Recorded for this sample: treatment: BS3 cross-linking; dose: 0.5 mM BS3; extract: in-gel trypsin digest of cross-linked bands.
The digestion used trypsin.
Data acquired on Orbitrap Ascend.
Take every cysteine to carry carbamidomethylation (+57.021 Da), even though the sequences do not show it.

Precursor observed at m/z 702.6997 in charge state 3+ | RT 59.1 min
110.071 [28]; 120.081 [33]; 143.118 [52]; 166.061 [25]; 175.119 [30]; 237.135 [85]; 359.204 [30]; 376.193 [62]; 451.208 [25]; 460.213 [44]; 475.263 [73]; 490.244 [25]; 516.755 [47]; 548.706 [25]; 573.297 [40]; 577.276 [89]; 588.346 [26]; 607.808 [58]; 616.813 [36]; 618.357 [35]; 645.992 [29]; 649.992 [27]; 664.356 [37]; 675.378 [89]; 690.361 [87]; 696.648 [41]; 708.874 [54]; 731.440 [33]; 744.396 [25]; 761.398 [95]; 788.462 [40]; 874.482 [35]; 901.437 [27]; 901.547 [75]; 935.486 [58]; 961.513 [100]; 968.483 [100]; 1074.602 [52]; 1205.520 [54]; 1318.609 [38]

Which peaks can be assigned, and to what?
110.071 imm(H) | 175.119 y1 | 237.135 b2 | 359.204 y3 | 451.208 b8-H2O 2+ | 460.213 b8 2+ | 490.244 y4 | 516.755 b9 2+ | 573.297 b10 2+ | 577.276 y5 | 607.808 b11-H2O 2+ | 616.813 b11 2+ | 664.356 b12-H2O 2+ | 690.361 y6 | 708.874 b13 2+ | 761.398 y7 | 874.482 y8 | 935.486 y17 2+ | 961.513 y9 | 1074.602 y10

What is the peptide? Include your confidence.
VHINGCHTLLSLALSMPSR [99%]

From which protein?
Condensin complex subunit dpy-26 (dpy-26, G5EGE9), residues 1124 to 1142.